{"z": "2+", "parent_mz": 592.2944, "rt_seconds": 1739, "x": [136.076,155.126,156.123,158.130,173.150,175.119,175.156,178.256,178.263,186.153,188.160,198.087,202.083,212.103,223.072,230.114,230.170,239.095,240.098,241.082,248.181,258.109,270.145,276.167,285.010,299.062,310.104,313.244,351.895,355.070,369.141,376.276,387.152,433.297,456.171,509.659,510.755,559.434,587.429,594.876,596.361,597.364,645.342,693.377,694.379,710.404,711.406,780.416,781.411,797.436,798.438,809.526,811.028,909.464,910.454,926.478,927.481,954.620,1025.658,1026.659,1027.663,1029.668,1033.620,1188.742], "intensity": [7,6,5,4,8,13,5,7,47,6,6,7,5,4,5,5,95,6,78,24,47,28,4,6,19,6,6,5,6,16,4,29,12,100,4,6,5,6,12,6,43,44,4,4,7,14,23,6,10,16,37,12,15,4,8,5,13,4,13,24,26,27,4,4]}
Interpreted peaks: 376.28 y1+ +K(tmt), 433.30 y2+ +G, 596.36 y3+ +Y, 710.40 y4+ +N, 797.44 y5+ +S, 926.48 y6+ +E, 258.11 b2+ +(ac)-SQ, 387.15 b3+ +E, 693.38 y4-NH3+, 780.42 y5-NH3+, 240.10 b2-H2O+, 241.08 b2-NH3+, 369.14 b3-H2O+, 456.17 b4-H2O+, 230.11 a2+, 136.08 Imm-Y, 230.17 intact tag
Best hit: (ac)-SQESNYGK(tmt) (99%)
Explained intensity: 46%; Bonds covered: 6 of 7; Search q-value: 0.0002; Protein: Tyrosyl-DNA phosphodiesterase 1 (Tdp1, G3HBG4); Protein positions: 2-9

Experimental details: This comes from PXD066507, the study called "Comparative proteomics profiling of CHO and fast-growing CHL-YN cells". Organism: Cricetulus griseus. Conditions of this sample: tmt channels: CHO-K1-IgG cells, CHL-YN-IgG cells, lung tissue (triplicates); fraction: 24. Protease: trypsin. MS instrument: Orbitrap Fusion Lumos | fragmentation: HCD.